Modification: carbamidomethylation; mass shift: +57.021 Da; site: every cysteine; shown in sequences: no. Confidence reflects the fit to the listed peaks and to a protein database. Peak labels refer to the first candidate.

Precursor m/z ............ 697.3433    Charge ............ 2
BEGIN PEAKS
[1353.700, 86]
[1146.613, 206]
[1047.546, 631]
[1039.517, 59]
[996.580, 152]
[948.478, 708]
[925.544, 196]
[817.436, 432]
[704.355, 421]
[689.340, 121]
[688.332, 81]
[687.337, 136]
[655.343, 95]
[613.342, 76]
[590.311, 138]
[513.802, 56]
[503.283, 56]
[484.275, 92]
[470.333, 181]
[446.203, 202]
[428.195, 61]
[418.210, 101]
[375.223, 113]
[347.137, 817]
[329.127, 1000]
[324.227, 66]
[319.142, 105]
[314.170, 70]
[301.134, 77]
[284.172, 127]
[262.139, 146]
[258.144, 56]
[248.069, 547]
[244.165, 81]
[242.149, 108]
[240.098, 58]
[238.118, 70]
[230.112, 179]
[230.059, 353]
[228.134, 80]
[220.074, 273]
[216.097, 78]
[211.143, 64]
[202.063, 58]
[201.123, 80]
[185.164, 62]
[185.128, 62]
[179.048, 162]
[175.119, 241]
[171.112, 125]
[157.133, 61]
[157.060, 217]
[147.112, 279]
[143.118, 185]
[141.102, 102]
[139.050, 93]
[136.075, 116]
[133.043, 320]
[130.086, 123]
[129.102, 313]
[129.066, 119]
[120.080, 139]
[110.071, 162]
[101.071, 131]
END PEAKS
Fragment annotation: b3-H2O (329.127), b3 (347.137), y8 (948.478), y9 (1047.546), b2 (248.069), y7 (817.436), y6 (704.355), b2-H2O (230.059), a1 (133.043), y1-H2O (129.102), y1 (147.112), a2 (220.074), y10 (1146.613), b4 (446.203), y2 (262.139), y5 (590.311), Q immonium (101.071), y1-NH3 (130.086), y3 (375.223), int QL (242.149), a3 (319.142), a4 (418.210), precursor-H2O++ (688.332), int IN (228.134), int SQ (216.097), b4-H2O (428.195), y4 (503.283)
Peptide matches:
  CSVVMINSQLDK (99%)
Molecular formula: C57H100N16O20S2
Share of listed intensity explained: 66%
Taxon: Homo sapiens
Observed mass: 1392.672 Da

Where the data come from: Species sampled: Homo sapiens. Method used for fragmentation: HCD.